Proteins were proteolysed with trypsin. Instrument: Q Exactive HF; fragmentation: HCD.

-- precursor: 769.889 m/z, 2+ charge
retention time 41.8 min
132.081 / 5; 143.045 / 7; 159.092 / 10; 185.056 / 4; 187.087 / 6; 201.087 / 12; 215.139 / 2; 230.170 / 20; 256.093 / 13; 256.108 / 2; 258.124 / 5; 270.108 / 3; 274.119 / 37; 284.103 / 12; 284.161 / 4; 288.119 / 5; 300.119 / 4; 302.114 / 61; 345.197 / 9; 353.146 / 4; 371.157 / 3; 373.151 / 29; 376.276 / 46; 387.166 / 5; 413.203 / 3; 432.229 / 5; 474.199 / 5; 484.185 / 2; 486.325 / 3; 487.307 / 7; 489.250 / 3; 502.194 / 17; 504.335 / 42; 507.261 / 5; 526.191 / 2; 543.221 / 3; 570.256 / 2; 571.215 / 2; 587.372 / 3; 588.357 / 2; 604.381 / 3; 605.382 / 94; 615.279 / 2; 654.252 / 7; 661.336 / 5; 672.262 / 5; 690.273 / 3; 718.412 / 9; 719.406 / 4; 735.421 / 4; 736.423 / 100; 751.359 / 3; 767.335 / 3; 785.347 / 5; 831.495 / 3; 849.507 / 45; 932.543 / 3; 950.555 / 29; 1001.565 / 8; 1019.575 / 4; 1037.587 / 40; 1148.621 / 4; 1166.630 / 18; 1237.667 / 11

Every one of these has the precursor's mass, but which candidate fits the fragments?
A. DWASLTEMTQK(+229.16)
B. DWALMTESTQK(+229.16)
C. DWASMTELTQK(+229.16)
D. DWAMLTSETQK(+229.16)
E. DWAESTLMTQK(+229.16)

Option E. Matched b and y fragment ions: 8 for A, 7 for B, 7 for C, 7 for D and 13 for E.

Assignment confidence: 0.99
Peak labels: imm. W (159.092), int. AE (201.087), int. TL (215.139), whole tag (230.170), int. WA (258.124), int. AES-H2O (270.108), a(2) (274.119), b(2)-H2O (284.103), int. AES (288.119), b(2) (302.114), b(3) (373.151), y(1) (376.276), int. WAE (387.166), a(4) (474.199), b(4)-H2O (484.185), y(2)-H2O (486.325), y(2)-NH3 (487.307), b(4) (502.194), y(2) (504.335), b(5)-H2O (571.215), y(3)-H2O (587.372), y(3)-NH3 (588.357), y(3) (605.382), b(6)-H2O (672.262), b(6) (690.273), y(4)-H2O (718.412), y(4) (736.423), b(7)-H2O (785.347), y(5)-H2O (831.495), y(5) (849.507), y(6)-H2O (932.543), y(6) (950.555), y(7)-H2O (1019.575), y(7) (1037.587), y(8)-H2O (1148.621), y(8) (1166.630), y(9) (1237.667)